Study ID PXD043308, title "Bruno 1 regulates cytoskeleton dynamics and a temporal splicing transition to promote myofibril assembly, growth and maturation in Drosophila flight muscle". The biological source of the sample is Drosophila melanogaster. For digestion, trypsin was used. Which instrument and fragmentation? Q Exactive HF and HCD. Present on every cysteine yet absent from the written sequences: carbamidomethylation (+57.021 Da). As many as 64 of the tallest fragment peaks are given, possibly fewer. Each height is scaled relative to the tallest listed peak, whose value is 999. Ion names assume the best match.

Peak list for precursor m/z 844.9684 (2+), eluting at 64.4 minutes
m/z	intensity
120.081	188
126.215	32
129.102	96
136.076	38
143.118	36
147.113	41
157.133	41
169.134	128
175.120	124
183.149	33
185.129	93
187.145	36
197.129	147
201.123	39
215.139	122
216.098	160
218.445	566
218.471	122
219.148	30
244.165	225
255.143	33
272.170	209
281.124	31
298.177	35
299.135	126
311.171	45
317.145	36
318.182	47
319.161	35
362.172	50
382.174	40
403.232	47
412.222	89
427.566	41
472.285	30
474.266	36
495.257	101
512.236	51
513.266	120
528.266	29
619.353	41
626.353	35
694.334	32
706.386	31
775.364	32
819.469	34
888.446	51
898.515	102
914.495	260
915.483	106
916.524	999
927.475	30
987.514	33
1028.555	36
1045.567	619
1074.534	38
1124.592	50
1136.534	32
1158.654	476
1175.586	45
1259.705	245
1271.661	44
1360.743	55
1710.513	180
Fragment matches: y8 = 916.524 | y9 = 1045.567 | y10 = 1158.654 | y11 = 1259.705 | y2 = 272.170 | Imm-F = 120.081 | int(TN) = 216.098 | b2-H2O = 197.129 | int(TNT-H2O) = 299.135 | y1 = 175.120 | b2 = 215.139 | b5-H2O = 513.266 | y8-H2O = 898.515 | b4-H2O = 412.222 | y12 = 1360.743 | b3-H2O = 311.171 | y5 = 619.353 | int(LS) = 201.123 | a2 = 187.145 | int(TNT) = 317.145 | y9-NH3 = 1028.555 | int(PLS) = 298.177 | b6-H2O = 626.353 | y7 = 819.469 | y2-NH3 = 255.143 | y6 = 706.386 | y4 = 472.285
Proposed sequence: LTNTTIEPLSFTVPR (0.99)
Calculated mass: 1687.9145 Da
Matched intensity: 59%
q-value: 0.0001
Protein match: Coronin (pod1, D6W4T8)
Protein positions: 1141-1155
Order not shown by the fragments: L1-T2, T12-V13